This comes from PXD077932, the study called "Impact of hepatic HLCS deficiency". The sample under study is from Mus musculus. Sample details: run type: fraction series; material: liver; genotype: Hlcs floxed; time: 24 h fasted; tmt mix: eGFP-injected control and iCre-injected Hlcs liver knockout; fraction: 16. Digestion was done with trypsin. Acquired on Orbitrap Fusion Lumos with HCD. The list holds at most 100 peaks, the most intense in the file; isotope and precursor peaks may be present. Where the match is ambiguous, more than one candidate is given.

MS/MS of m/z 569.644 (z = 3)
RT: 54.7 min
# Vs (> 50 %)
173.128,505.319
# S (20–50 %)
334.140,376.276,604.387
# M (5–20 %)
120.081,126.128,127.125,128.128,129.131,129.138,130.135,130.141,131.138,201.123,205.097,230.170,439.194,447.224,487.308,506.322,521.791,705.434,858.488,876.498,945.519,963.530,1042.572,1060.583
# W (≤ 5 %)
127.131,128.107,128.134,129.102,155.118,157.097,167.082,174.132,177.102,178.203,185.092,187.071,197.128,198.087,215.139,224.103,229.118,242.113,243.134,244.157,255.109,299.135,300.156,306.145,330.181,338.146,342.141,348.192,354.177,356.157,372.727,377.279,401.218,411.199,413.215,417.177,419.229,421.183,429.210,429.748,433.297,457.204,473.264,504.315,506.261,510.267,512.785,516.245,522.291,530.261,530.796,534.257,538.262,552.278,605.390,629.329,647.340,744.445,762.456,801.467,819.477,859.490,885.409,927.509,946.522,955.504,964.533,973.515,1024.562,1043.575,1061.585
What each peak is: 120.081 immonium F, 126.128 reporter, 127.125 reporter, 127.131 reporter, 128.128 reporter, 128.134 reporter, 129.131 reporter, 129.138 reporter, 130.135 reporter, 130.141 reporter, 131.138 reporter, 157.097 internal-PS-28, 167.082 internal-PS-18, 173.128 a2, 174.132 a2+i, 177.102 internal-FG-28, 185.092 internal-PS, 187.071 internal-GE, 201.123 b2, 205.097 internal-FG, 215.139 internal-EL-28, 224.103 internal-PSG-18, 229.118 internal-VE, 230.170 cleaved tag, 242.113 internal-PSG, 243.134 internal-EL, 244.157 y2-18(2+), 299.135 internal-PSGG, 300.156 internal-GEL, 330.181 b3-18, 334.140 internal-FGE, 348.192 b3, 356.157 internal-PSGGG, 372.727 y5-18(2+), 376.276 y1, 377.279 y1+i, 429.748 y7-18(2+), 447.224 internal-FGEL, 457.204 internal-PSGGGT, 473.264 y8-18(2+), 487.308 y2-18, 505.319 y2, 506.261 a5, 506.322 y2+i, 516.245 b5-18, 521.791 y9-18(2+), 522.291 y9-18(2+)+i, 530.796 y9(2+), 534.257 b5, 604.387 y3, 605.390 y3+i, 629.329 b6-18, 647.340 b6, 705.434 y4, 744.445 y5-18, 762.456 y5, 801.467 y6-18, 819.477 y6, 858.488 y7-18, 859.490 y7-18+i, 876.498 y7, 945.519 y8-18, 946.522 y8-18+i, 963.530 y8, 964.533 y8+i, 1042.572 y9-18, 1043.575 y9-18+i, 1060.583 y9, 1061.585 y9+i
Possible peptides:
1. TVFGELPSGGGTVEK(tmt) [confident]
Modified residues: a TMT 6/10/11-plex tag on K15
Molecular formula: C73[13C]4H124N17[15N]O25
Monoisotopic mass: 1705.9090 Da
Observed mass: 1705.910 Da
Residues whose order the peaks leave open: T1-V2, G4-E5